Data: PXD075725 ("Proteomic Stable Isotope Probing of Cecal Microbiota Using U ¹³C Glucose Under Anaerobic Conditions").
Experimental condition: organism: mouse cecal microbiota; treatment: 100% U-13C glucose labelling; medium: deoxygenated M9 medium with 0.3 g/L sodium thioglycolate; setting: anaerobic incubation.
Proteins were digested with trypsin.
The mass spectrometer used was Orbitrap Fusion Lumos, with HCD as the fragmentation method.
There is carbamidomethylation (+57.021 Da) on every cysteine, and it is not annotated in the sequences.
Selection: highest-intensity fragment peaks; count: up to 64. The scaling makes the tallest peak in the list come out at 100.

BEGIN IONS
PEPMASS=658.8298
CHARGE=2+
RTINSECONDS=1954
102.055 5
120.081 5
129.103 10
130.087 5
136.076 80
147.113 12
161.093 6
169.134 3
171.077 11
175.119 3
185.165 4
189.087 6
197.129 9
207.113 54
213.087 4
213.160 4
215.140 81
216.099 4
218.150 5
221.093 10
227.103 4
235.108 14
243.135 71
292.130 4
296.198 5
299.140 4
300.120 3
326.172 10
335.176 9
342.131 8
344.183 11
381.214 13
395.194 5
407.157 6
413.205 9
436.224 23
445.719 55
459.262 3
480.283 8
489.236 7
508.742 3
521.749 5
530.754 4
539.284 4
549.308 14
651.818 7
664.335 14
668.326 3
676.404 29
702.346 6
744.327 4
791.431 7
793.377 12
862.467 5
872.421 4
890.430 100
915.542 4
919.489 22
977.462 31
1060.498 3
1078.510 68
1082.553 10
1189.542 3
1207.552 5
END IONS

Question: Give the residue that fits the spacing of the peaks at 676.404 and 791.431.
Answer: Gap: 115.027 | Match: aspartate (D) | Residue mass: 115.027

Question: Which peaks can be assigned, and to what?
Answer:
- y1 +K, 147.11
- y2 +A, 218.15
- y3 +Y, 381.21
- y4 +V, 480.28
- y6 +PV, 676.40
- y7 +D, 791.43
- y8 +A, 862.47
- y9 +G, 919.49
- y10 +Y, 1082.55
- b2 +AY, 235.11
- y1-H2O, 129.10
- y1-NH3, 130.09
- a2, 207.11
- int. YGA, 292.13
- int. PVV, 296.20
- int. YGAD, 407.16
- int. PVVY, 459.26
- Y immonium, 136.08

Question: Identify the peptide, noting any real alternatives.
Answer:
  AYYGADPVVYAK (99%)

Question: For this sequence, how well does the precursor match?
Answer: The theoretical value, m/z 658.8297, yields a relative error of +0.1 ppm.

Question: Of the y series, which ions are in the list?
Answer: y1, y2, y3, y4, y6, y7, y8, y9 and y10.

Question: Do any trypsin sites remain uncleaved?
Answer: Zero missed sites.

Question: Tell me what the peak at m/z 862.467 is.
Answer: For m/z 862.467, the assignment is y8: the last 8 residues (ADPVVYAK), charge 1+.